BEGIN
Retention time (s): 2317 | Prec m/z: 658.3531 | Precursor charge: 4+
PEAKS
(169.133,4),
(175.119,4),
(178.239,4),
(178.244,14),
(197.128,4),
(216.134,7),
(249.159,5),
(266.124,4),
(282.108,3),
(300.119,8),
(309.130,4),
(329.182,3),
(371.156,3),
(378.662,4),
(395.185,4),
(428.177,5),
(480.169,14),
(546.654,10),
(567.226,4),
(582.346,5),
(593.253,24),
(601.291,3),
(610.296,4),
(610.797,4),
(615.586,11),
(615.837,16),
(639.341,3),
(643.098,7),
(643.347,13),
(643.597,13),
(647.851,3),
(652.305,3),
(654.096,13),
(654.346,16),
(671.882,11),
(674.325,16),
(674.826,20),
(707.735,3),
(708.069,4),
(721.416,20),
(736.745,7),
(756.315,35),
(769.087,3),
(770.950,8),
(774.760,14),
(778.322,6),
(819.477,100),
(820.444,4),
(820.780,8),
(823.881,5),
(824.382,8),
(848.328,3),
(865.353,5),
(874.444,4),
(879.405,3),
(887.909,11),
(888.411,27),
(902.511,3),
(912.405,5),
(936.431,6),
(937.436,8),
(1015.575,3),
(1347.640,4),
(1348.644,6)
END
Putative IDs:
#1 [Carbamyl]-QHNSGPNSKPVVSFIAGLTAPPGRR	moderate, 75%
#2 none of these	very weak, 25%
Assignments: 175.119 [y1] | 309.130 [b2] | 546.654 [y16^3+] | 567.226 [b5] | 582.346 [y5] | 615.586 [y24^4+] | 615.837 [y24^4+ 13C] | 654.096 [parent-NH3^4+] | 654.346 [parent-NH3^4+ 13C] | 671.882 [y13^2+] | 707.735 [y21^3+] | 708.069 [y21^3+ 13C] | 721.416 [y14^2+] | 736.745 [y22^3+] | 770.950 [y15^2+] | 774.760 [y23^3+] | 778.322 [b7] | 819.477 [y16^2+] | 820.444 [y24^3+] | 820.780 [y24^3+ 13C] | 848.328 [b8-NH3] | 865.353 [b8]

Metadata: The sample derives from Homo sapiens. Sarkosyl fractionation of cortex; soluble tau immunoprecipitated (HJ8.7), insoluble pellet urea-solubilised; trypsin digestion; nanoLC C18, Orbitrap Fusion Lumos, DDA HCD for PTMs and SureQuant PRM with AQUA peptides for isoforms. The sample: material: post mortem brain cortex. Digestion protease: trypsin. Measured on Orbitrap Fusion Lumos (HCD).